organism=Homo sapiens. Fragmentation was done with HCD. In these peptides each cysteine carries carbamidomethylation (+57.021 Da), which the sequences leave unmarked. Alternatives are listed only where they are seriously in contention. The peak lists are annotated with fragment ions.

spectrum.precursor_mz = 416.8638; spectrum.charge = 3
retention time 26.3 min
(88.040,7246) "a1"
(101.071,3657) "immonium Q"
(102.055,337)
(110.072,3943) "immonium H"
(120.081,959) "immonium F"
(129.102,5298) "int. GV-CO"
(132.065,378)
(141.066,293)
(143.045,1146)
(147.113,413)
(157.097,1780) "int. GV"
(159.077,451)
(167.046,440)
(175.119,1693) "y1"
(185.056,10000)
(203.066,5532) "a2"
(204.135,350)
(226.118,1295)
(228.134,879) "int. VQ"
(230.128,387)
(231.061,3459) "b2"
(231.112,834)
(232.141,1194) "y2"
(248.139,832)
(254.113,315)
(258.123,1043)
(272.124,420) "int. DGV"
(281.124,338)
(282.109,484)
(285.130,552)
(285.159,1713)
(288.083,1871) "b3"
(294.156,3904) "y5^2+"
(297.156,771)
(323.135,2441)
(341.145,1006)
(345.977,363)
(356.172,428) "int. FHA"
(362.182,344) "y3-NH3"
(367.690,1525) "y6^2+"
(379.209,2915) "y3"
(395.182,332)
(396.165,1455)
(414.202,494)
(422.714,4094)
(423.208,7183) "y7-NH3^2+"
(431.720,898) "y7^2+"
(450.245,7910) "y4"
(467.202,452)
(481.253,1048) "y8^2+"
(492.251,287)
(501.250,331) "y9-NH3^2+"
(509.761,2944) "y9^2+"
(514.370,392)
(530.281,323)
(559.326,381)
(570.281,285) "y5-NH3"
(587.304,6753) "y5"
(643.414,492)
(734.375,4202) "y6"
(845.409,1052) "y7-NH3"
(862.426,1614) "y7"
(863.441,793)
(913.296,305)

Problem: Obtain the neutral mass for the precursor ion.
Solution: Taking the proton mass 1.00728 off the m/z and then multiplying by 3 gives 1247.570 Da.

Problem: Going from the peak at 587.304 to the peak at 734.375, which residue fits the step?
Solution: A residue mass of 147.068, that of phenylalanine (F), matches the observed gap of 147.071.

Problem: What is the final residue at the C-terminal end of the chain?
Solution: R, that is, arginine.

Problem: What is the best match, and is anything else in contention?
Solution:
1. DDGVQFHAFGR	0.99

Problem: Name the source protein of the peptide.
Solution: 116 kDa U5 small nuclear ribonucleoprotein component (EFTUD2, Q15029), residues 485 to 495.

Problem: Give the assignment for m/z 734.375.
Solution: The ion at m/z 734.375 is y6, corresponding to the last 6 residues (FHAFGR), charge 1+.

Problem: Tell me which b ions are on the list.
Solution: b2 and b3.

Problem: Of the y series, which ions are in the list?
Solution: y1, y2, y3, y4, y5, y6, y7, y8 and y9.